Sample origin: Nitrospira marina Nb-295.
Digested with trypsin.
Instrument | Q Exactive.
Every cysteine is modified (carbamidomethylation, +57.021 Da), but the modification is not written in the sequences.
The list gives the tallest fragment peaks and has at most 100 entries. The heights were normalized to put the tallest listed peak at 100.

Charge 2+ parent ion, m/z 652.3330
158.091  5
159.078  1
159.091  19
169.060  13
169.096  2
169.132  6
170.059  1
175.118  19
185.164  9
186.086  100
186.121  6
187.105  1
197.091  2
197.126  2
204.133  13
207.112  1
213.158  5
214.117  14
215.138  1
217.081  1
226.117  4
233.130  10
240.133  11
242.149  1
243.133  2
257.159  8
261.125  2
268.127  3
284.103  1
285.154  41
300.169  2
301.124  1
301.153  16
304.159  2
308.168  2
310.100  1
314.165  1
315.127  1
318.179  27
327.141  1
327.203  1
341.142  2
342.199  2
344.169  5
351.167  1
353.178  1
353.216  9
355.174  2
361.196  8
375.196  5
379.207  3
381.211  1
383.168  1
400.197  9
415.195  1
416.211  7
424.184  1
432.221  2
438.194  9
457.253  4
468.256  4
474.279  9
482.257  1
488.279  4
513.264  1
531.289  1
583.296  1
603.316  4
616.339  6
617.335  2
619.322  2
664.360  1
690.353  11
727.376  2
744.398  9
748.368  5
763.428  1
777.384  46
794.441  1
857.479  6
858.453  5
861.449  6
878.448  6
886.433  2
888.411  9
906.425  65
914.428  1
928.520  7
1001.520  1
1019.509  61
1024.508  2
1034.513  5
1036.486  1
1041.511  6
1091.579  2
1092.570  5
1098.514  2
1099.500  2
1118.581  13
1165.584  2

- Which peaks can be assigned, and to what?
  y1 +R 175.118, y2 +W 361.196, y3 +L 474.279, y4 +E 603.316, y5 +S 690.353, y6 +S 777.384, y7 +E 906.425, y8 +L 1019.509, y9 +V 1118.581, b2 +AN 186.086, b3 +V 285.154, y2-NH3 344.169, y3-NH3 457.253, y7-H2O 888.411, b2-NH3 169.060, b3-NH3 268.127, b4-NH3 381.211, a2 158.091, a3 257.159, internal VL-CO 185.164, internal NV-CO 186.121, internal VL 213.158, internal NV 214.117, internal LE-CO 215.138, internal ES 217.081, internal LE 243.133, internal LW 300.169, internal NVL 327.203, internal VLE 342.199, imm(W) 159.091

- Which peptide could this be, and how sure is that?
  ANVLESSELWR
ID confidence: 99%

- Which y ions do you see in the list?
  y1, y2, y3, y4, y5, y6, y7, y8 and y9.